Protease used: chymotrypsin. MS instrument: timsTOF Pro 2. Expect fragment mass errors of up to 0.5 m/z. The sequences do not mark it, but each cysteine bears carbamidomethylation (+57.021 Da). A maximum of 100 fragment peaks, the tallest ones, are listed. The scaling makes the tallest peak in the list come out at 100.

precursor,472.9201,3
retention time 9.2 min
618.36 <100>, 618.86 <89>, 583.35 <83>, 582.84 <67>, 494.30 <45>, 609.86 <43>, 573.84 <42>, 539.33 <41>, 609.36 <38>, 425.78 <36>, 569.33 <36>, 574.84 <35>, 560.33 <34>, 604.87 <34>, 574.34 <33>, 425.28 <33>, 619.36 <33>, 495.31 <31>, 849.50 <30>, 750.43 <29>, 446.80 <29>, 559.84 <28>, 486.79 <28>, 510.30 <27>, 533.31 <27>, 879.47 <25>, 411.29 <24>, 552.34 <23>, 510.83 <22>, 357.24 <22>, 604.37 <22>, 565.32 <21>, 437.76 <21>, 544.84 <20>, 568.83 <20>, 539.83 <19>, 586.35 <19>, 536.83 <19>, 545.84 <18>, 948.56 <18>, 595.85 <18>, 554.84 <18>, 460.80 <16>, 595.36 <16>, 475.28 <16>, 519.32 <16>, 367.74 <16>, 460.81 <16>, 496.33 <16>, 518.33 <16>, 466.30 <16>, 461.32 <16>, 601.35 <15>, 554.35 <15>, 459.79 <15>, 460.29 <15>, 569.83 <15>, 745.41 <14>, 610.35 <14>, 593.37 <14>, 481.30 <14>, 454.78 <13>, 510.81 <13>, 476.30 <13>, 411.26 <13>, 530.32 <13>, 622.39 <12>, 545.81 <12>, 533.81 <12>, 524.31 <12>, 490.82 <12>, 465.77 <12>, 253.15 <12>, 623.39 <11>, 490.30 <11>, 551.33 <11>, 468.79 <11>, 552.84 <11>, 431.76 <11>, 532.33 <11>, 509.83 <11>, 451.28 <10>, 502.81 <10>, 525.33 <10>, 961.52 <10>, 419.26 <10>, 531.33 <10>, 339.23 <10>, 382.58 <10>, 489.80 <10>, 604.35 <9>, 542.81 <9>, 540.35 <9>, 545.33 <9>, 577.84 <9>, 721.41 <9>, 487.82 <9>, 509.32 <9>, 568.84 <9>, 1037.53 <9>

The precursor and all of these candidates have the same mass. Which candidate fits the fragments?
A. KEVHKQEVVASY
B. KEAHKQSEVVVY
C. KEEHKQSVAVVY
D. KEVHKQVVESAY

It is D, KEVHKQVVESAY. For the b and y ions, the match counts are 10 for A, 7 for B, 7 for C and 14 for D.

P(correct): 99%
Peaks accounted for: 253.15 y2, 357.24 b3, 494.30 b4, 622.39 b5, 750.43 b6, 849.50 b7, 425.28 b7^2, 948.56 b8, 539.33 b9^2, 582.84 b10^2, 618.36 b11^2, 339.23 b3-H2O, 604.37 b5-H2O